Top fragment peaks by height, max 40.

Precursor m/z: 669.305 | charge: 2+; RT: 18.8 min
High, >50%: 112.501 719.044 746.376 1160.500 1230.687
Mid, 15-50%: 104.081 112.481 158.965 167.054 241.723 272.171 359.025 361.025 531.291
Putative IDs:
  IDSM(ox)ESQGTTPR | 90%
Mods: oxidation on M4; Molecular formula: C52H88N16O23S; Explained intensity: 22%; Backbone bonds with an ion: 3 of 11; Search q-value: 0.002; Protein match: Coenzyme F420:L-glutamate ligase-like domain-containing protein (TPE_2291, S5ZWJ7); Protein positions: 353-364
Fragment annotation:
272.171 → y2+
531.291 → y5+
746.376 → y7+

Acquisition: Conditions of this sample: organism: Treponema pedis; material: cell pellet. The sample was digested using trypsin. The measurements were made on Q Exactive.